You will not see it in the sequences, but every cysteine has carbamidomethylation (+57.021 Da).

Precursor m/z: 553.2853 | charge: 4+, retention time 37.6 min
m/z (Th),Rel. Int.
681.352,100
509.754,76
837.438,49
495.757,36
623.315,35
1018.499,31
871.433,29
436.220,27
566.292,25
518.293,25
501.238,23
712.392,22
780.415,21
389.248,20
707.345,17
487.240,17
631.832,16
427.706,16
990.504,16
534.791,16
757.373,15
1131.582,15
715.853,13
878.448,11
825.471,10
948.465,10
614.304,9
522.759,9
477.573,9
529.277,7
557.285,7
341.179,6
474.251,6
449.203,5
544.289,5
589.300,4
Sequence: KREDVENFINQGVYEIEK
Certainty: high
Competing matches: none
Modified residues: none
Monoisotopic mass: 2209.1015 Da
Error: +4.8 ppm
Explained intensity: 75%
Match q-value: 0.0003
Peaks accounted for:
ion	m/z
y5++	341.179
b7-NH3++	427.706
b7++	436.220
internal-GVYE	449.203
y8-H2O++	474.251
b12+++	477.573
b8-NH3++	501.238
b8++	509.754
b4	529.277
b9-H2O++	557.285
b9++	566.292
b10-H2O++	614.304
b10++	623.315
y5	681.352
b12-NH3++	707.345
b12++	715.853
b6	757.373
y6	780.415
y7	837.438
b7	871.433
y8-NH3	948.465
a8	990.504
b8	1018.499
b9	1131.582

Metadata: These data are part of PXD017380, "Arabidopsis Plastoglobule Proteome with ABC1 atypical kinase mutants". Species sampled: Arabidopsis thaliana. Sample conditions: strain: Col-0; time: 2.5 weeks growth; medium: soil, 16 hour photoperiod. Peptides were generated by digestion with trypsin. Recorded on Q Exactive.